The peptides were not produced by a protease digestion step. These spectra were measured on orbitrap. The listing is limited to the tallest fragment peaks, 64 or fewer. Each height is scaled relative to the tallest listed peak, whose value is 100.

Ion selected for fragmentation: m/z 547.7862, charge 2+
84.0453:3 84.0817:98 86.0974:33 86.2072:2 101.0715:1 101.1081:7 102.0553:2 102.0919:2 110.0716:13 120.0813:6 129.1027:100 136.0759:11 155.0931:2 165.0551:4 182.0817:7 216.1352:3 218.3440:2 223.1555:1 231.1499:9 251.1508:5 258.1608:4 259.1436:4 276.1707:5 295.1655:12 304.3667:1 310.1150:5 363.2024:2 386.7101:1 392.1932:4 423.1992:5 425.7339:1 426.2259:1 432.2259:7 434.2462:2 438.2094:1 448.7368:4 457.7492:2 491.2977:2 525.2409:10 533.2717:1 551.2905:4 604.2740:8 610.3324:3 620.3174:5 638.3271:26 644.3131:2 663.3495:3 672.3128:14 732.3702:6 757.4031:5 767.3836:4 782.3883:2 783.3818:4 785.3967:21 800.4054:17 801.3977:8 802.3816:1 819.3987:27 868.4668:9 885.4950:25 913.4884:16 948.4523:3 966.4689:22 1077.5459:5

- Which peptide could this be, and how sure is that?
  KFSKGDHLY
Posterior probability: 99%

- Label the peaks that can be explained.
  84.0817: K-17 immonium; 86.0974: L/I immonium; 101.1081: a1; 110.0716: H immonium; 120.0813: F immonium; 136.0759: Y immonium; 182.0817: y1; 258.1608: b2-18; 259.1436: b2-17; 276.1707: b2; 295.1655: y2; 310.1150: int GDH; 363.2024: b3; 392.1932: b7-17(2+); 423.1992: int GDHL; 432.2259: y3; 438.2094: int KGDH; 448.7368: b8-17(2+); 491.2977: b4; 604.2740: y5; 663.3495: b6; 732.3702: y6; 782.3883: b7-18; 783.3818: b7-17; 800.4054: b7; 801.3977: y7-18; 802.3816: y7-17; 819.3987: y7; 885.4950: a8; 913.4884: b8; 948.4523: y8-18; 966.4689: y8